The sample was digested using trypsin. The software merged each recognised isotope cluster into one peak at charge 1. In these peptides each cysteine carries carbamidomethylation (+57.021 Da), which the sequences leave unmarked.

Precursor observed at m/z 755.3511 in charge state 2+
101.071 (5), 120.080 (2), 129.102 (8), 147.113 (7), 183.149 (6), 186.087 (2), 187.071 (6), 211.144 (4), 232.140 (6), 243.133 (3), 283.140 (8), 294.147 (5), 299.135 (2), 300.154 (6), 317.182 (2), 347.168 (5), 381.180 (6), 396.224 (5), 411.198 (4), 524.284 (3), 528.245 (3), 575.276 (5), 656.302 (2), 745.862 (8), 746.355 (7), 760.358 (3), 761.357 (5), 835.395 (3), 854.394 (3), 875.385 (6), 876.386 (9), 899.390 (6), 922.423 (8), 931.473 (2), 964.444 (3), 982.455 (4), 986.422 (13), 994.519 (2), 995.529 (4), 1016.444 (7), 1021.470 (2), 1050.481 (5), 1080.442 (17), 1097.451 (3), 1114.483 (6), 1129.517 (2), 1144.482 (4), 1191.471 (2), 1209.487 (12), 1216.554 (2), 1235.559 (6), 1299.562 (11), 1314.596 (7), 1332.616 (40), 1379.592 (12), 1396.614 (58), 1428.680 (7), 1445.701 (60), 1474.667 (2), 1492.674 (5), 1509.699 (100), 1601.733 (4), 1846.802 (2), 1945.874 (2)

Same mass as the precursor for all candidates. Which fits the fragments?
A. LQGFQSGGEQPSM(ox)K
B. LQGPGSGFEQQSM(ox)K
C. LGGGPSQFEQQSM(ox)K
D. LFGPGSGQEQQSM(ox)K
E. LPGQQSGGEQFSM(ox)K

Option E: LPGQQSGGEQFSM(ox)K.

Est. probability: 0.99
Ion assignments: 101.071 (immonium Q), 120.080 (immonium F), 129.102 (y1-18), 147.113 (y1), 183.149 (a2), 211.144 (b2), 283.140 (internal PGQ), 294.147 (y2), 317.182 (y3-64), 381.180 (y3), 396.224 (b4), 411.198 (internal PGQQ), 524.284 (b5), 528.245 (y4), 656.302 (y5), 746.355 (precursor-18^2+), 835.395 (y8-64), 854.394 (b9), 899.390 (y8), 922.423 (y9-64), 964.444 (b10-18), 982.455 (b10), 986.422 (y9), 1050.481 (y10-64), 1097.451 (y10-17), 1114.483 (y10), 1129.517 (b11), 1216.554 (b12), 1235.559 (y12-64), 1299.562 (y12), 1332.616 (y13-64), 1379.592 (y13-17), 1396.614 (y13), 1509.699 (precursor)